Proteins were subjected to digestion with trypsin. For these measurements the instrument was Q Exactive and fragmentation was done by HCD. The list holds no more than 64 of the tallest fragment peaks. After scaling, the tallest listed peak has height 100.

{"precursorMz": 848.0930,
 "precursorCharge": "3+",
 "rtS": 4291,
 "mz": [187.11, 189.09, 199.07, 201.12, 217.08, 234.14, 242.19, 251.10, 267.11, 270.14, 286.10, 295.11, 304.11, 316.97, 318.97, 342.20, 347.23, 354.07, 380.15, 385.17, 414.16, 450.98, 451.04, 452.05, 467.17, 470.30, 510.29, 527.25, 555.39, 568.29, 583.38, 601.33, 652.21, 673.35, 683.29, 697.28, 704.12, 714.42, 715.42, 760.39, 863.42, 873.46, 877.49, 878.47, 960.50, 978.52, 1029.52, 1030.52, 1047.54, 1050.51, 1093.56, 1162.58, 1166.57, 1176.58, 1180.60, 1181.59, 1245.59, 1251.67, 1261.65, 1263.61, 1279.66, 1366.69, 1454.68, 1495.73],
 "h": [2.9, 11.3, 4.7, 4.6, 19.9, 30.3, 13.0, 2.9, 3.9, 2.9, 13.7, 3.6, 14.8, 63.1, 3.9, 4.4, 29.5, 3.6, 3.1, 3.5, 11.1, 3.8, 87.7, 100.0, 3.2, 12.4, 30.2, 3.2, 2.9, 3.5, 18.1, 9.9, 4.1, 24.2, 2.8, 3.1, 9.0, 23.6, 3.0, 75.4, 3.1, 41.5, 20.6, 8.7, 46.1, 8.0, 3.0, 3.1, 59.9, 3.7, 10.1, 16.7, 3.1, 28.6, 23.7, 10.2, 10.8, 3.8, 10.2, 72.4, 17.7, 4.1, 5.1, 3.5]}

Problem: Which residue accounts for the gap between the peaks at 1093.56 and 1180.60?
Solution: gap=87.04; residue=serine (S); residue mass=87.03

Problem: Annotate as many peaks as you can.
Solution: 234.14 is y2 +SK, 347.23 is y3 +L, 510.29 is y4 +Y, 673.35 is y5 +Y, 760.39 is y6 +S, 873.46 is y7 +L, 960.50 is y8 +S, 1047.54 is y9 +S, 1176.58 is y10 +E, 1263.61 is y11 +S, 242.19 is b2 +LK, 470.30 is b4 +LD, 583.38 is b5 +I, 714.42 is b6 +M, 877.49 is b7 +Y, 978.52 is b8 +T, 1093.56 is b9 +D, 1180.60 is b10 +S, 1279.66 is b11 +V, 1366.69 is b12 +S, 1495.73 is b13 +E, 1029.52 is y9-H2O, 1030.52 is y9-NH3, 1245.59 is y11-H2O, 1162.58 is b10-H2O, 1261.65 is b11-H2O, 555.39 is a5, 1251.67 is a11, 187.11 is internal-SV, 189.09 is internal-TD-CO, 199.07 is internal-TD-H2O, 201.12 is internal-SL, 217.08 is internal-TD, 251.10 is internal-SY, 267.11 is internal-MY-CO, 286.10 is internal-TDS-H2O, 295.11 is internal-MY, 304.11 is internal-TDS, 342.20 is internal-LDI, 380.15 is internal-YTD, 414.16 is internal-SYY, 467.17 is internal-YTDS, 527.25 is internal-LSYY

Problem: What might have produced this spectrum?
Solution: LKLDIMYTDSVSESSLSYYLSK (0.99)

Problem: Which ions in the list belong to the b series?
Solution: b2, b4, b5, b6, b7, b8, b9, b10, b11, b12 and b13.

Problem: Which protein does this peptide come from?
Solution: N-terminal acetyltransferase B complex subunit MDM20 (MDM20, Q12387), residues 303 to 324.